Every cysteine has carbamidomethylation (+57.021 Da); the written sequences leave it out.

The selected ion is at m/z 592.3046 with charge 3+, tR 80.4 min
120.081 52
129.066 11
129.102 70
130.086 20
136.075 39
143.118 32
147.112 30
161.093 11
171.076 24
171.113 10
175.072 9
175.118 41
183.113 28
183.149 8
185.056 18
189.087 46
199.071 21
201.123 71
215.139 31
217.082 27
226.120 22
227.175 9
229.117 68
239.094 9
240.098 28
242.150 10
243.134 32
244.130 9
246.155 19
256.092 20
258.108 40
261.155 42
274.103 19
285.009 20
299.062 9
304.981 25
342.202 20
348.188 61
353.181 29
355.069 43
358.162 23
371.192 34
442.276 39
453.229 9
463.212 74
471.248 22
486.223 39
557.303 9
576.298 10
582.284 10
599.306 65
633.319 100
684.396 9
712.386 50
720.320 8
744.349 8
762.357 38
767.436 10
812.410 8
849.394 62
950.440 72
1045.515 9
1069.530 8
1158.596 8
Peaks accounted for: 633.319 -> y6, 463.212 -> y4, 950.440 -> y9, 201.123 -> a2, 129.102 -> y1-18, 229.117 -> b2, 599.306 -> b5, 849.394 -> y8, 348.188 -> y3, 712.386 -> b6, 189.087 -> TS internal, 261.155 -> y2, 258.108 -> EQ internal, 762.357 -> y7, 371.192 -> IEQ internal, 243.134 -> IE internal, 143.118 -> GI-28 internal, 215.139 -> LT internal, 147.112 -> y1, 353.181 -> IEQ-18 internal, 240.098 -> EQ-18 internal, 217.082 -> SE internal, 171.076 -> TS-18 internal, 358.162 -> DIE internal, 471.248 -> b4, 199.071 -> SE-18 internal, 342.202 -> b3, 256.092 -> SEG-18 internal, 130.086 -> y1-17, 274.103 -> SEG internal, 161.093 -> TS-28 internal, 242.150 -> QL internal, 171.113 -> GI internal, 576.298 -> y5, 453.229 -> b4-18, 1045.515 -> y10-18, 684.396 -> a6, 244.130 -> y2-17, 227.175 -> LL internal, 1158.596 -> y11-18, 744.349 -> y7-18
Candidate: LDIEQLLTSEGIDSNK [99%]
Theoretical neutral mass: 1773.8996 Da | Precursor mass error: -4.3 ppm | Matched intensity: 74% | Bond coverage: 14 of 15 | Protein's organism: Mus musculus | Measured neutral mass: 1773.892 Da

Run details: Organism: Mus musculus. Sample details: material: male germ cells; time: round spermatids; fraction: fraction 1. The digest was prepared with trypsin. Acquisition: HCD on Q Exactive HF.